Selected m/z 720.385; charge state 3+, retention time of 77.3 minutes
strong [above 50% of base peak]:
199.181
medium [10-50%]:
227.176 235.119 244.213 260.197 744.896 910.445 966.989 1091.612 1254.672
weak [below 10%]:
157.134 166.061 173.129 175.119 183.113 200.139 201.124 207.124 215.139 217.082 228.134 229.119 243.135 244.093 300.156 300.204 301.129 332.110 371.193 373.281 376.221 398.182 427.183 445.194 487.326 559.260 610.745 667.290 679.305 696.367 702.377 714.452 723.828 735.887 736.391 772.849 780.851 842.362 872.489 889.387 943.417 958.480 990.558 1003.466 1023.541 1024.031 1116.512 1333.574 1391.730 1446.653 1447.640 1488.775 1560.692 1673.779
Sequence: LLLSEDPHYTFENINILK
Match confidence: 0.99
Elemental formula: C100H155N23O30 | Backbone bonds with an ion: 12 of 17 | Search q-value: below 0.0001 | Protein: Uncharacterized protein (EHI_035430, C4LXX4) | Neutral mass: 2158.133 Da | Order not shown by the fragments: S4-D6, F11-E12, N13-I14, L17-K18
Peak identities:
mz,ion
260.197,y2
373.281,y3
487.326,y4
714.452,y6
990.558,y8
1091.612,y9
1254.672,y10
1391.730,y11
696.367,y11++
1488.775,y12
744.896,y12++
910.445,y15++
966.989,y16++
1023.541,y17++
227.176,b2
735.887,y12-H2O++
736.391,y12-NH3++
958.480,y16-NH3++
199.181,a2
173.129,int LS-CO
183.113,int LS-H2O
200.139,int NI-CO
201.124,int LS
207.124,int PH-CO
217.082,int SE
228.134,int NI
235.119,int PH
244.093,int EN
301.129,int HY
332.110,int SED
398.182,int PHY
445.194,int LSED

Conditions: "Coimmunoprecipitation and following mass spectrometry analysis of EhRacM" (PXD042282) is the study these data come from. The origin of the sample is Entamoeba histolytica HM-1:IMSS. Sample details: strain: HM-1:IMSS; material: trophozoites; genotype: empty vector (pEhEx-HA mock); treatment: DSP crosslinking; medium: BIS medium; extract: anti-HA co-immunoprecipitation eluate. The protease here was trypsin. Mass spectrometer: Orbitrap Fusion Lumos.